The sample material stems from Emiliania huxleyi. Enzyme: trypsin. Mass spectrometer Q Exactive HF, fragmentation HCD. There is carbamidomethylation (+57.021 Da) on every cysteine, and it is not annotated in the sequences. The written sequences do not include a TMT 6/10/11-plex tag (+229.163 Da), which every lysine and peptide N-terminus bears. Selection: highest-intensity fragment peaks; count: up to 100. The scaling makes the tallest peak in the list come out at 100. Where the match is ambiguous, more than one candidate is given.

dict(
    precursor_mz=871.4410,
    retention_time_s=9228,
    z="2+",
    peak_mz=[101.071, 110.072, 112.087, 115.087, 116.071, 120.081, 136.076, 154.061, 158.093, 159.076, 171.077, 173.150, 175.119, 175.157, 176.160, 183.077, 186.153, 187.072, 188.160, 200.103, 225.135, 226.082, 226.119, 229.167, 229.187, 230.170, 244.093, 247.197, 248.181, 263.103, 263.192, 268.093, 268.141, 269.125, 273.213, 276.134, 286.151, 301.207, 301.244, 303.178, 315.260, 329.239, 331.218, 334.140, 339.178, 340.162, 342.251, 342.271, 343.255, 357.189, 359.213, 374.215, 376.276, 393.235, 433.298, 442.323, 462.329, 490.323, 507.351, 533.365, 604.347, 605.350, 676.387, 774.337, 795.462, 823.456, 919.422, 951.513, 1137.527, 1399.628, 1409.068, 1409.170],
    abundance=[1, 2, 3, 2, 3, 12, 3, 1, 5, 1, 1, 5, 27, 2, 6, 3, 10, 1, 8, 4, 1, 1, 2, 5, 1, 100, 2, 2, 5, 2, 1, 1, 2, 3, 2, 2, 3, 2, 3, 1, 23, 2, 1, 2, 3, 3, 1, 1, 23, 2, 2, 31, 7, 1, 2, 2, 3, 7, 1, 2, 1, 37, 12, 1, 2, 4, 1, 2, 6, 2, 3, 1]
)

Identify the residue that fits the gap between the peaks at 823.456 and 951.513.
With a residue mass of 128.059, glutamine (Q) matches the gap of 128.057.

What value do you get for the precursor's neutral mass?
Subtract 1.00728 from the m/z and multiply the result by 2: 1740.867 Da.

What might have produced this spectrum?
* IFDAFQNSTDAQR (firm)

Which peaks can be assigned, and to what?
y1	175.119
y2	303.178
y3	374.215
y8	919.422
y10	1137.527
y12	1399.628
b1	343.255
b2	490.323
b3	605.350
b4	676.387
b5	823.456
b6	951.513
y1-17	158.093
y2-17	286.151
y3-17	357.189
y7-17	774.337
a1	315.260
a2	462.329
a5	795.462
internal-DA-28	159.076
internal-DA	187.072
internal-AQ	200.103
internal-FD	263.103
internal-FQ	276.134
internal-FDA	334.140
imm. Q	101.071
imm. R-17	112.087
imm. F	120.081
whole tag	230.170

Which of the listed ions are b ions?
b1, b2, b3, b4, b5 and b6.

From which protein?
Mitogen-activated protein kinase (EHUX00137_LOCUS17130, A0A7S3SAF2), residues 45 to 57; the same sequence is also encoded elsewhere (other genes: 2).